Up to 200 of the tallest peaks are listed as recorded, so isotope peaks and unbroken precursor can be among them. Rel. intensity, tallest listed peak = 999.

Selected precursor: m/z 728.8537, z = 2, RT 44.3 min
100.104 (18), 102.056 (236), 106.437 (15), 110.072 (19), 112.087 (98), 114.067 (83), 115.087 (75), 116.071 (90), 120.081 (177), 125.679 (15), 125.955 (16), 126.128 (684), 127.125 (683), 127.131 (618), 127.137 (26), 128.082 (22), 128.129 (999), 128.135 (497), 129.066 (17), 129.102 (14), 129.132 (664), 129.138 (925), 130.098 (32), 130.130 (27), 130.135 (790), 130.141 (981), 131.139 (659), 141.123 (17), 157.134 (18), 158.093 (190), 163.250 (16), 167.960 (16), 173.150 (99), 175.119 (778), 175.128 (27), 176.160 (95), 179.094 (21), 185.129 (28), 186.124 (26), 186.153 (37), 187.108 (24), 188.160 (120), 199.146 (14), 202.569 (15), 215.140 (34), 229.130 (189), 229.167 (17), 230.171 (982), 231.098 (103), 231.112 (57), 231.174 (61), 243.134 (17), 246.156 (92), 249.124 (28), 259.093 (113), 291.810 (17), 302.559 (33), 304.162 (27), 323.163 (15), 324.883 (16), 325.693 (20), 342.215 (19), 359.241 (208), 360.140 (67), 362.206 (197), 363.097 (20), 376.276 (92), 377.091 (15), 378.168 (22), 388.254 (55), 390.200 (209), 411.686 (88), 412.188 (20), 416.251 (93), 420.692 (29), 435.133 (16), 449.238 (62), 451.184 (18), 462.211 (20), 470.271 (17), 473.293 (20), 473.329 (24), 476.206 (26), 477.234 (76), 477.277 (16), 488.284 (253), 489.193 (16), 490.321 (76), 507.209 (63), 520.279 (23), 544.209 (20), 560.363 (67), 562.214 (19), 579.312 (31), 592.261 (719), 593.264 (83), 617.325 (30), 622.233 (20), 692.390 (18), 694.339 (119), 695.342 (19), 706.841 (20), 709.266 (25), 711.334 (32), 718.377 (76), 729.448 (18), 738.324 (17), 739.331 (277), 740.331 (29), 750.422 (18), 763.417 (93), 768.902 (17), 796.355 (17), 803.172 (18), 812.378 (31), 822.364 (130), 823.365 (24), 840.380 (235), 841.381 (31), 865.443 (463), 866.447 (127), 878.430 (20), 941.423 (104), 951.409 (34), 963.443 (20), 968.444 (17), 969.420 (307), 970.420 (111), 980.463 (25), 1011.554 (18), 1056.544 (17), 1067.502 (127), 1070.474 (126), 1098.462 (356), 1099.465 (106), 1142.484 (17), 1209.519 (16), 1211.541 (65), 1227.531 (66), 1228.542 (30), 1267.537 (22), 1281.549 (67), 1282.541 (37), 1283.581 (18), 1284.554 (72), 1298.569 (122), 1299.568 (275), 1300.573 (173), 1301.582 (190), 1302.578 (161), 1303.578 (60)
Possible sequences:
1. (+229.16)-C(+57.02)SDFTEEALR, probability 0.50
2. (+229.16)-C(+57.02)SFDTEEALR, probability 0.10
3. (+229.16)-C(+57.02)SFDTEELAR, probability 0.10
4. another sequence or form, probability 0.30
Explained peaks (best match): 128.13 [reporter], 230.17 [intact tag], 130.14 [reporter], 129.14 [reporter], 130.14 [reporter], 175.12 [y1], 592.26 [b3], 126.13 [reporter], 127.13 [reporter], 129.13 [reporter], 131.14 [reporter], 127.13 [reporter], 128.14 [reporter], 865.44 [y7], 1098.46 [b7], 969.42 [b6], 739.33 [b4], 488.28 [y4], 102.06 [imm. E], 840.38 [b5], 390.20 [b1], 359.24 [y3], 362.21 [a1], 158.09 [y1-NH3], 120.08 [imm. F], 822.36 [b5-H2O], 1067.50 [y9], 866.45 [y7+i], 1070.47 [a7], 259.09 [int. EE], 970.42 [b6+i], 1099.47 [b7+i], 941.42 [a6], 231.10 [int. TE], 112.09 [imm. R-NH3], 593.26 [b3+i], 477.23 [b2], 718.38 [y6], 360.14 [int. TEE], 507.21 [int. FTEE], 449.24 [a2], 231.17 [intact tag+i], 231.11 [int. FT-H2O], 951.41 [b6-H2O], 711.33 [a4], 812.38 [a5], 841.38 [b5+i], 617.33 [y5], 740.33 [b4+i], 249.12 [int. FT], 185.13 [int. AL], 130.13 [reporter], 127.14 [reporter], 980.46 [y8], 823.37 [b5-H2O+i], 378.17 [int. FTE], 963.44 [y8-NH3], 342.22 [y3-NH3], 451.18 [int. SDFT], 157.13 [int. AL-CO], 470.27 [y4-H2O]

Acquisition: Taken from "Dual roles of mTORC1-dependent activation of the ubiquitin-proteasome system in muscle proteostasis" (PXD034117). The origin of the sample is Mus musculus. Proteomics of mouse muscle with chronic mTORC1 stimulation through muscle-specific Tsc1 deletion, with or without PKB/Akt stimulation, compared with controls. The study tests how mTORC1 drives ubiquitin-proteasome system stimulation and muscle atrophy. The sample: material: skeletal muscle. Digest: trypsin. Instrument = Q Exactive HF.